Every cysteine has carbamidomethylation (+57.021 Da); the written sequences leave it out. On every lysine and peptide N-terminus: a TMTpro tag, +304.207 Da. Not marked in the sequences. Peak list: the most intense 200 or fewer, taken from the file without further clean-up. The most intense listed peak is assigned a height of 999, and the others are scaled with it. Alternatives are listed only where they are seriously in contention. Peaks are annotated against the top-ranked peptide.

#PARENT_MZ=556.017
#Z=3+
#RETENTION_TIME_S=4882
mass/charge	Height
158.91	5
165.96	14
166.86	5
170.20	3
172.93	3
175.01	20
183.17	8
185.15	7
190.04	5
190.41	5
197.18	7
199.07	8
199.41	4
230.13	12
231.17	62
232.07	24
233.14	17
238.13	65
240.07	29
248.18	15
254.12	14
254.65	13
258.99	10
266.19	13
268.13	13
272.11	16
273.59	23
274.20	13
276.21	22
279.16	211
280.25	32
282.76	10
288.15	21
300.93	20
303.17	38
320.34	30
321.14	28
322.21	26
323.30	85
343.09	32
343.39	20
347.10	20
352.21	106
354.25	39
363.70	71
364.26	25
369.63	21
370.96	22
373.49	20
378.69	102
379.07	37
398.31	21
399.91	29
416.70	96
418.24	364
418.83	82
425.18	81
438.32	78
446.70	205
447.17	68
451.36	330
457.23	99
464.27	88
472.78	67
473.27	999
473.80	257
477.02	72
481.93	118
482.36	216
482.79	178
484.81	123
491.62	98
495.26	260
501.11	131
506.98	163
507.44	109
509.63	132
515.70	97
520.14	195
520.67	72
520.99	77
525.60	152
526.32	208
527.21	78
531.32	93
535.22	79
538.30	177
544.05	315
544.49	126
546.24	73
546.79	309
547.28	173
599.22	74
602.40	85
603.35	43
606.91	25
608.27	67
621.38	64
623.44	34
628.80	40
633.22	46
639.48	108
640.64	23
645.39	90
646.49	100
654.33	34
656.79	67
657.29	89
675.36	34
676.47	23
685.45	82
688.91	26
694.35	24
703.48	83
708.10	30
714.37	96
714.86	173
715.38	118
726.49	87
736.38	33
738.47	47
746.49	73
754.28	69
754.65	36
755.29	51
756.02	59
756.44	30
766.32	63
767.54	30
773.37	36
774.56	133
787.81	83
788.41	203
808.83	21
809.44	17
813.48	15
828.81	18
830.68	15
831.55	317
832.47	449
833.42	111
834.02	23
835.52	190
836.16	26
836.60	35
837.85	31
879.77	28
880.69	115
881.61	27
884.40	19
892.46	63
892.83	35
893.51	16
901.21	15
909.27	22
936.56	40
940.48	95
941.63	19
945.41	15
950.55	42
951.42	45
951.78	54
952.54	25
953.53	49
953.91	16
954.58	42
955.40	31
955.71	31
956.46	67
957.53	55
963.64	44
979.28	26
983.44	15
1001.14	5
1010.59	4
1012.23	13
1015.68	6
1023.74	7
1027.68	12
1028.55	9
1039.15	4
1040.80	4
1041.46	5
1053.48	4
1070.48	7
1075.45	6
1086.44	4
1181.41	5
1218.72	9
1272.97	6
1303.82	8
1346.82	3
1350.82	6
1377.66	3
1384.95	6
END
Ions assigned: 288.15 -> y2+ +LR, 425.18 -> y3+ +H, 526.32 -> y4+ +T, 639.48 -> y5+ +L, 738.47 -> y6+ +V, 835.52 -> y7+ +P, 892.46 -> y8+ +G, 446.70 -> y8++, 963.64 -> y9+ +A, 482.36 -> y9++, 531.32 -> b2+ +LL, 602.40 -> b3+ +A, 703.48 -> b4+ +T, 774.56 -> b5+ +A, 831.55 -> b6+ +G, 473.27 -> y9-H2O++, 685.45 -> b4-H2O+, 418.24 -> y7++ or b1+, 527.21 -> y4+ iso1, 603.35 -> b3+ iso1, 640.64 -> y5+ iso1
Plausible peptides:
- LLATAGPVLTHLR: 0.99
Modifications: only the fixed ones
Monoisotopic mass: 1665.0262 Da
Intensity explained: 26%
Backbone bonds with an ion: 10 of 12
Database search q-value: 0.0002
Neutral mass: 1665.029 Da
Residues whose order the peaks leave open: L1-L2, L12-R13

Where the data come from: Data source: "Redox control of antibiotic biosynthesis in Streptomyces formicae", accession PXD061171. Sample from Streptomyces formicae. Experimental condition: material: whole-cell biomass; medium: SFM agar; time: 5 days growth. The protein sample was treated with trypsin for digestion. Peptides were fragmented with CID and the spectra were recorded on Orbitrap Eclipse. Expect fragment mass errors of up to 0.5 m/z.